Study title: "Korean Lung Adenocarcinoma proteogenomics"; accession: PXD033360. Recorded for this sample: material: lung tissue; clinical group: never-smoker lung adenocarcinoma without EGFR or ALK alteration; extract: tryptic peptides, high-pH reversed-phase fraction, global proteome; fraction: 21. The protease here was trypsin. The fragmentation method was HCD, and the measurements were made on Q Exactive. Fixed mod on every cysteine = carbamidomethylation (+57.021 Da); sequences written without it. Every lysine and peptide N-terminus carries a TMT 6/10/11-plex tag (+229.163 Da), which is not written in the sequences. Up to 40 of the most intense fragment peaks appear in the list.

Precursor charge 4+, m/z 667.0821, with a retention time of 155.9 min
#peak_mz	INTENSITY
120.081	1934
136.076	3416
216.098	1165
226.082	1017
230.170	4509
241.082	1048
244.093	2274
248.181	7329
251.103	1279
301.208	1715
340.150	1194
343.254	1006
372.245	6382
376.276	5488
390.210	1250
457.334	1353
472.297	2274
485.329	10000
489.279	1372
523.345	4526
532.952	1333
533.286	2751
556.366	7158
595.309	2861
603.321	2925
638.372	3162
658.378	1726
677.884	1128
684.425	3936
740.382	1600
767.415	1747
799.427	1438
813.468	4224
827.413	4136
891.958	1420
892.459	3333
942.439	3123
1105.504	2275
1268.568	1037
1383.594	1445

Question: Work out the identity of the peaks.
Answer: Y immonium 136.076 | internal NT 216.098 | internal NE-H2O 226.082 | intact tag 230.170 | internal NE 244.093 | b1 301.208 | b2 372.245 | y3 390.210 | a3 457.334 | b3 485.329 | y4 489.279 | b4 556.366 | y5 603.321 | b5 684.425 | y6 740.382 | b6 813.468 | y7 827.413 | y8 942.439 | y9 1105.504 | y10 1268.568 | y11 1383.594

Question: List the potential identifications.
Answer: AAIAQELNELDYYDSHNVNTR
Probability correct: 0.99

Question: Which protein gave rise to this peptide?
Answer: Alpha-actinin-4 (ACTN4, O43707), residues 474 to 494.

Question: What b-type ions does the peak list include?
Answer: b1, b2, b3, b4, b5 and b6.

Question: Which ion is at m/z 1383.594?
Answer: The peak at m/z 1383.594 is y11: the last 11 residues (DYYDSHNVNTR), charge 1+.